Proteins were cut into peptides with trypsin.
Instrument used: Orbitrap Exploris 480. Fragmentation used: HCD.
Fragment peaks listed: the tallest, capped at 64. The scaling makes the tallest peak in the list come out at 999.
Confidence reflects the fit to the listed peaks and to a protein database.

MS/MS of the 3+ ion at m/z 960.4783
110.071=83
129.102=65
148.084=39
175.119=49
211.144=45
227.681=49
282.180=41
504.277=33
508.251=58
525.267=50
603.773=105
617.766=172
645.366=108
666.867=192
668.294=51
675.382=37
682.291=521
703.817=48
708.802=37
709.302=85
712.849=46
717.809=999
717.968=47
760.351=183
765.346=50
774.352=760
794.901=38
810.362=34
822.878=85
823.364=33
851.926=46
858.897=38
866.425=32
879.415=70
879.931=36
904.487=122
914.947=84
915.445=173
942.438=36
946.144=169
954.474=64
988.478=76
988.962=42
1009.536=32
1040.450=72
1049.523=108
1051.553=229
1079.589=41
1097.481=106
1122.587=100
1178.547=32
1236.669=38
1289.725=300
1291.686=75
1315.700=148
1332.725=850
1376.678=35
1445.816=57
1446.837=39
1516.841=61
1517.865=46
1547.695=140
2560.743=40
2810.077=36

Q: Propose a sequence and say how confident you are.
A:
1. KGETFSC[+57.0215]MVGHEALPLAFTQK[+43.0058]TIDR | very likely

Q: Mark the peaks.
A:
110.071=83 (imm(H))
129.102=65 (none)
148.084=39 (none)
175.119=49 (y1)
211.144=45 (internal LP)
227.681=49 (none)
282.180=41 (internal ALP)
504.277=33 (y4)
508.251=58 (none)
525.267=50 (none)
603.773=105 (none)
617.766=172 (b11++)
645.366=108 (none)
666.867=192 (y11++)
668.294=51 (none)
675.382=37 (y5)
682.291=521 (b12++)
703.817=48 (none)
708.802=37 (b13-H2O++)
709.302=85 (b13-NH3++)
712.849=46 (none)
717.809=999 (b13++)
717.968=47 (none)
760.351=183 (none)
765.346=50 (b14-H2O++)
774.352=760 (b14++)
794.901=38 (none)
810.362=34 (none)
822.878=85 (b15++)
823.364=33 (none)
851.926=46 (none)
858.897=38 (none)
866.425=32 (none)
879.415=70 (b16++)
879.931=36 (none)
904.487=122 (y7)
914.947=84 (b17++)
915.445=173 (b17++ isotope)
942.438=36 (none)
946.144=169 (none)
954.474=64 (parent-H2O+++)
988.478=76 (b18++)
988.962=42 (none)
1009.536=32 (none)
1040.450=72 (b9)
1049.523=108 (none)
1051.553=229 (y8)
1079.589=41 (none)
1097.481=106 (b10)
1122.587=100 (y9)
1178.547=32 (none)
1236.669=38 (none)
1289.725=300 (none)
1291.686=75 (none)
1315.700=148 (y11-NH3)
1332.725=850 (y11)
1376.678=35 (none)
1445.816=57 (y12)
1446.837=39 (none)
1516.841=61 (y13)
1517.865=46 (none)
1547.695=140 (b14)
2560.743=40 (none)
2810.077=36 (none)